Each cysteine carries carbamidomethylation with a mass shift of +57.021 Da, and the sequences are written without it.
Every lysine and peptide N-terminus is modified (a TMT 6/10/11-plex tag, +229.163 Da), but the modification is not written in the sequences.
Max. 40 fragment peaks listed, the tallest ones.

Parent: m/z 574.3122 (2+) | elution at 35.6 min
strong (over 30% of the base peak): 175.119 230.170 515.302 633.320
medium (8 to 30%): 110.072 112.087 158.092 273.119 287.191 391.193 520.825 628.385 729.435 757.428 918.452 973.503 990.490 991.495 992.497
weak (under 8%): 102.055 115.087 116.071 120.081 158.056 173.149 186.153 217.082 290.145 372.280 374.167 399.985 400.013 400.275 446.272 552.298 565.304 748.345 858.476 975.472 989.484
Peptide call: GLDLETDR, 99%
PTMs: only the fixed ones
Mass error: +1.3 ppm
Matched intensity: 74%
Bonds covered: 7 of 7
Protein: RNA helicase (Mov10, A6K3P8)
Position in protein: 25-32
Species: Rattus norvegicus
Observed mass: 1146.610 Da
Order not shown by the fragments: none
Explained peaks: y1 at 175.119, b3 at 515.302, y5 at 633.320, cleaved tag at 230.170, b5 at 757.428, y3 at 391.193, y1-NH3 at 158.092, b4 at 628.385, b7 at 973.503, y2-NH3 at 273.119, imm(R-NH3) at 112.087, b1 at 287.191, a5 at 729.435, imm(E) at 102.055, b2 at 400.275, a2 at 372.280, y3-NH3 at 374.167, y6 at 748.345, precursor-H2O++ at 565.304, internal TD at 217.082, b6 at 858.476, y2 at 290.145

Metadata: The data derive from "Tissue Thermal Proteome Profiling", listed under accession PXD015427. Sampled organism(s): Rattus norvegicus. The digestion used trypsin. The spectra come from Q Exactive, and fragmentation was by HCD.